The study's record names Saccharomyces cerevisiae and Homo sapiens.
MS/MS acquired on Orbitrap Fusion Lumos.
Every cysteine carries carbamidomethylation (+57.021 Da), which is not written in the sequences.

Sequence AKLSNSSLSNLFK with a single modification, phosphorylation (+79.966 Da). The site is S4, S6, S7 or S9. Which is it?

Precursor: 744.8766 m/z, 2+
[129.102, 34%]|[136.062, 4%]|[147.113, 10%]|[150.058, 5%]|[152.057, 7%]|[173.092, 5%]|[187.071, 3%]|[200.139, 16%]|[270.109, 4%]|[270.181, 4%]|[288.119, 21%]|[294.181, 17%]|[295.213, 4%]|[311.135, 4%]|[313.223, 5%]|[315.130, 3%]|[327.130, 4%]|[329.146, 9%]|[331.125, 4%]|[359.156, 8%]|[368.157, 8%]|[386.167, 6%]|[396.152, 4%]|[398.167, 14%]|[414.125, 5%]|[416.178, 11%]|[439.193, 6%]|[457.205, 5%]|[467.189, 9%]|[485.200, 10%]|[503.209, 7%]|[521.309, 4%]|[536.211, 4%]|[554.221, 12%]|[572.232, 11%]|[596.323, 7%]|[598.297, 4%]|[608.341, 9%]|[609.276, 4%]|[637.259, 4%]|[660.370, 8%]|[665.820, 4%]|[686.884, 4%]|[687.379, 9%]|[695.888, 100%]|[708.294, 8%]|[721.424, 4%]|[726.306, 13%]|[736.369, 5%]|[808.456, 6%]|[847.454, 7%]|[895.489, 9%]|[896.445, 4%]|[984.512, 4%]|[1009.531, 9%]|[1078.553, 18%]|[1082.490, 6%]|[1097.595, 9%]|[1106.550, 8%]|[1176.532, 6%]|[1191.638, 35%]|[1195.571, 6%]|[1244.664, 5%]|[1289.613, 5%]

It is on S4, making the peptide AKLS(ph)NSSLSNLFK. Ion(s) y8 at 895.489 and y9 at 1009.531: match for S4, no match for S6. Putting the modification on S4 matches y7 at 808.456, y8 at 895.489 and y9 at 1009.531; putting it on S7 does not. A modification at S4 accounts for y5 at 608.341, y8 at 895.489 and y9 at 1009.531, whereas one at S9 does not.

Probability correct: 98%
Ion assignments: 147.113 = y1 +K, 294.181 = y2 +F, 521.309 = y4 +NL, 608.341 = y5 +S, 721.424 = y6 +L, 808.456 = y7 +S, 895.489 = y8 +S, 1009.531 = y9 +N, 1176.532 = y10 +S(ph), 1289.613 = y11 +L, 200.139 = b2 +AK, 313.223 = b3 +L, 1082.490 = b10, 1195.571 = b11 +L, 129.102 = y1-H2O, 1078.553 = y10-H3PO4, 1191.638 = y11-H3PO4, 596.323 = y11-H3PO4^2+, 660.370 = y12-H3PO4^2+, 295.213 = b3-H2O, 984.512 = b10-H3PO4, 1097.595 = b11-H3PO4, 1244.664 = b12-H3PO4, 695.888 = p-H3PO4^2+, 736.369 = p-NH3^2+